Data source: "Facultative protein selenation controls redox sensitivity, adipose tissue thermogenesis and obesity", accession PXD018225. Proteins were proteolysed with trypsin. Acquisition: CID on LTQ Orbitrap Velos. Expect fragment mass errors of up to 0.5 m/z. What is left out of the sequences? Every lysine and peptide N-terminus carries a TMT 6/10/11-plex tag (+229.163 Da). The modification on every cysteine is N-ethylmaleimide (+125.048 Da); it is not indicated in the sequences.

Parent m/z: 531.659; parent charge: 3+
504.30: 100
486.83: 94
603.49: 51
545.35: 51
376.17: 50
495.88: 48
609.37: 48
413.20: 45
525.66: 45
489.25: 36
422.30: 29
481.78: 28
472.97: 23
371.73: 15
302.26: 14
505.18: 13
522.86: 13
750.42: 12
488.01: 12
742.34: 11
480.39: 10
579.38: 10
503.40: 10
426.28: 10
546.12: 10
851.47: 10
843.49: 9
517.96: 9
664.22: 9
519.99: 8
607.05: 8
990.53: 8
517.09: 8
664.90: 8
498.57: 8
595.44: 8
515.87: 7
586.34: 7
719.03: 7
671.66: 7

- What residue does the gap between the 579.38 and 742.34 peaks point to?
  The residue mass of tyrosine (Y) is 163.06, which matches the gap of 162.96.

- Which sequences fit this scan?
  {"IHVYTFVQK": "99%"}

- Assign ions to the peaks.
  y2 = 504.30, b6-H2O²⁺ = 486.83, y3 = 603.49, b7²⁺ = 545.35, y1 = 376.17, b6²⁺ = 495.88, b8²⁺ = 609.37, b5-H2O²⁺ = 413.20, parent-H2O³⁺ = 525.66, b5²⁺ = 422.30, b4²⁺ = 371.73, y3²⁺ = 302.26, y2 M+1 = 505.18, y4 = 750.42, b4 = 742.34, b2 = 480.39, b3 = 579.38, y5²⁺ = 426.28, y5 = 851.47, b5 = 843.49, b6 = 990.53, y3-NH3 = 586.34